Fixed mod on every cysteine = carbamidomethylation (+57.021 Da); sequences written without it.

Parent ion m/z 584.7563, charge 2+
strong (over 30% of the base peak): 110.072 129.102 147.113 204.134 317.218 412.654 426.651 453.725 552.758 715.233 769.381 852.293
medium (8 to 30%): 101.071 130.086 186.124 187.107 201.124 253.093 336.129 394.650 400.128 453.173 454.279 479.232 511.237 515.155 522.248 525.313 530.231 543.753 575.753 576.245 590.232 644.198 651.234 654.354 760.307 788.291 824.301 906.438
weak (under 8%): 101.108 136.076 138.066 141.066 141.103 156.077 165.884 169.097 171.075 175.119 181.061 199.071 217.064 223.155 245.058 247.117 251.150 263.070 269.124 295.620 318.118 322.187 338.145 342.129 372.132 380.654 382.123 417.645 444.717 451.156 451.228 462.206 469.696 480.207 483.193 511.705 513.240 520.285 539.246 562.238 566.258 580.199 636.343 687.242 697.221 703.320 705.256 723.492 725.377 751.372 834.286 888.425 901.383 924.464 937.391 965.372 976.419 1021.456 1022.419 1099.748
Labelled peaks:
m/z 147.113: y1
m/z 204.134: y2
m/z 317.218: y3
m/z 454.279: y4
m/z 525.313: y5
m/z 654.354: y6
m/z 769.381: y7
m/z 906.438: y8
m/z 453.725: y8++
m/z 1021.456: y9
m/z 511.237: y9++
m/z 263.070: b2
m/z 400.128: b3
m/z 515.155: b4
m/z 644.198: b5
m/z 715.233: b6
m/z 852.293: b7
m/z 426.651: b7++
m/z 965.372: b8
m/z 483.193: b8++
m/z 511.705: b9++
m/z 129.102: y1-H2O
m/z 130.086: y1-NH3
m/z 186.124: y2-H2O
m/z 187.107: y2-NH3
m/z 636.343: y6-H2O
m/z 751.372: y7-H2O
m/z 888.425: y8-H2O
m/z 444.717: y8-H2O++
m/z 199.071: b2-CH4SO
m/z 245.058: b2-H2O
m/z 336.129: b3-CH4SO
m/z 382.123: b3-H2O
m/z 451.156: b4-CH4SO
m/z 580.199: b5-CH4SO
m/z 651.234: b6-CH4SO
m/z 697.221: b6-H2O
m/z 788.291: b7-CH4SO
m/z 834.286: b7-H2O
m/z 417.645: b7-H2O++
m/z 901.383: b8-CH4SO
m/z 372.132: a3
m/z 687.242: a6
m/z 824.301: a7
m/z 552.758: prec-CH4SO++
m/z 575.753: prec-H2O++
m/z 576.245: prec-NH3++
m/z 223.155: HL-CO internal
m/z 251.150: HL internal
m/z 253.093: DH internal
m/z 322.187: AHL internal
m/z 338.145: EAH internal
m/z 451.228: EAHL internal
m/z 453.173: HDEA internal
m/z 101.108: imm(K)
m/z 110.072: imm(H)
Interpretation: M(+15.99)DHDEAHLGK
Match probability: 0.99
Modified residues: oxidation on M1; Formula: C47H73N15O18S; Error: +0.1 ppm; Share of listed intensity explained: 78%; Source protein: Asp23/Gls24 family envelope stress response protein (PV946_02235, A0A9Q3QGG4); Residues: 9-18; Protein's organism: Bacillus amyloliquefaciens; Precursor neutral mass: 1167.498 Da

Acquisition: This sample is of Bacillus amyloliquefaciens origin. Experimental condition: strain: Ba168 (CGMCC 6462); material: culture supernatant proteins; medium: inorganic nitrogen medium (glucose, ammonium sulfate); time: 72 h; extract: ammonium sulfate precipitate, tryptic digest. The protease here was trypsin. Instrument: Q Exactive.